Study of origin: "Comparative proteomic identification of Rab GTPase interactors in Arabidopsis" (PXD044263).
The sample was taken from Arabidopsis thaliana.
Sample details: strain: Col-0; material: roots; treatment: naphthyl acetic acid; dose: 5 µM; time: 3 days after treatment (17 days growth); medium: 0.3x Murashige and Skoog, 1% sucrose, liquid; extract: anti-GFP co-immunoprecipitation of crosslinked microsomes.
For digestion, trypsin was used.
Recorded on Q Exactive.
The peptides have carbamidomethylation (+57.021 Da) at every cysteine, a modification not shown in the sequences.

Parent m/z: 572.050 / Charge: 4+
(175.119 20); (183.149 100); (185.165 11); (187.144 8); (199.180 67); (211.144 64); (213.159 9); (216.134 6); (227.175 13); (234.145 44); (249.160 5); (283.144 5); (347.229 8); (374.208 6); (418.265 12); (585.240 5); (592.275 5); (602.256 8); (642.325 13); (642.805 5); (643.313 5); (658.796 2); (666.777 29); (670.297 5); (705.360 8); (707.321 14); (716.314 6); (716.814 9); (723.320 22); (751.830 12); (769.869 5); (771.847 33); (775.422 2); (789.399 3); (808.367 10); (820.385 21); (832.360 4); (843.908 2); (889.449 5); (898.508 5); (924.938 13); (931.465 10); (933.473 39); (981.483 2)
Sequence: LLPLYFPRDEHEEEVAISK, 90%
PTMs: none | Chemical formula: C105H161N25O32 | Theoretical neutral mass: 2284.1739 Da | Matched intensity: 26% | Bonds covered: 8 of 18 | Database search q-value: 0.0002 | Measured neutral mass: 2284.171 Da
Annotated peaks: a2 (199.180); y2-18 (216.134); b2 (227.175); y2 (234.145); y3 (347.229); internal PLY (374.208); y4 (418.265); y13^2 (769.869); y7 (775.422); y15^2 (924.938); y16^2 (981.483)